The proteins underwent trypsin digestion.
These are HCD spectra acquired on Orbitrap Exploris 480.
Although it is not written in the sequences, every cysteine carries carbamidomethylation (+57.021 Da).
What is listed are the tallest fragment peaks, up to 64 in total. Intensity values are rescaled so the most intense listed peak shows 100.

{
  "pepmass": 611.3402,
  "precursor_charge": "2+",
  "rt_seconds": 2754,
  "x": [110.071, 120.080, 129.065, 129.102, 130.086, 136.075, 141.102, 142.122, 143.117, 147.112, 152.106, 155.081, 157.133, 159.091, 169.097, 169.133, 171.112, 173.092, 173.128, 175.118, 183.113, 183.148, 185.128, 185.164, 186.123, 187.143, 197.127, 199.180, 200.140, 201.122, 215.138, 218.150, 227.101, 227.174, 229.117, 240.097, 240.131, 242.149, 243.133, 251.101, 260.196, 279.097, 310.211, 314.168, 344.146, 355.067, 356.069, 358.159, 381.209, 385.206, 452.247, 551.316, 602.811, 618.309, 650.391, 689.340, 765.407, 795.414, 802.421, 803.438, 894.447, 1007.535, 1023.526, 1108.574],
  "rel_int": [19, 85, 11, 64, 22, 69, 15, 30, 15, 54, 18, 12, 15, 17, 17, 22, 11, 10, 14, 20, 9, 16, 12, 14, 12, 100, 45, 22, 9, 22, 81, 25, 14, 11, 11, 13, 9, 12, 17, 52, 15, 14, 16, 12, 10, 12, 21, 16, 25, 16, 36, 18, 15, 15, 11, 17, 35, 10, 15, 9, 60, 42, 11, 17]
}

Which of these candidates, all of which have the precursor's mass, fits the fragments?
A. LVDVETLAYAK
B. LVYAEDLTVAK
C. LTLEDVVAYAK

Answer: C, LTLEDVVAYAK.

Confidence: 0.99
Fragment assignments: 147.11 = y1 +K | 218.15 = y2 +A | 381.21 = y3 +Y | 452.25 = y4 +A | 551.32 = y5 +V | 650.39 = y6 +V | 765.41 = y7 +D | 894.45 = y8 +E | 1007.54 = y9 +L | 1108.57 = y10 +T | 215.14 = b2 +LT | 129.10 = y1-18 | 130.09 = y1-17 | 200.14 = y2-18 | 201.12 = y2-17 | 197.13 = b2-18 | 310.21 = b3-18 | 187.14 = a2 | 143.12 = int(VA-28) | 171.11 = int(VA) | 243.13 = int(LE) | 314.17 = int(DVV) | 344.15 = int(EDV) | 358.16 = int(LED) | 385.21 = int(DVVA) | 136.08 = imm. Y